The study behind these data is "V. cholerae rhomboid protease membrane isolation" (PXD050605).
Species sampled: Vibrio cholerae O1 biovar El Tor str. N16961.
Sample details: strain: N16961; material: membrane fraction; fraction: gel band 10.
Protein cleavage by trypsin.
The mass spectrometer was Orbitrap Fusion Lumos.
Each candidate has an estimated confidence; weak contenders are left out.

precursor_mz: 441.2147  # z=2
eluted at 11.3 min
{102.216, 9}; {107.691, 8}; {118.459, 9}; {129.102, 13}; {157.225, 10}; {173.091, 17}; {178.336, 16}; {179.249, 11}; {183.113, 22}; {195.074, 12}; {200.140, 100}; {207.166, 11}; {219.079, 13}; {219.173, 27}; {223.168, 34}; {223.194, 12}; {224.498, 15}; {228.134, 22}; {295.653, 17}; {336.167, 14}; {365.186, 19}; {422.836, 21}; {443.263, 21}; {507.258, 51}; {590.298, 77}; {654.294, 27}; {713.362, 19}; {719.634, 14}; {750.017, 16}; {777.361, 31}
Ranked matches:
- NLM[+15.9949]AAM[+15.9949]AK | fairly confident
Monoisotopic mass: 880.4147 Da | Precursor error: +0.2 ppm | Explained intensity: 48% | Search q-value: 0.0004 | Protein: Sec translocon accessory complex subunit YajC (VC_0742, Q9KTY8) | Location: 50-57
Peak annotations: {"200.140": "a2", "590.298": "y6-CH4SO", "507.258": "y5", "654.294": "y6", "228.134": "b2", "443.263": "y5-CH4SO", "365.186": "y3", "129.102": "y1-H2O"}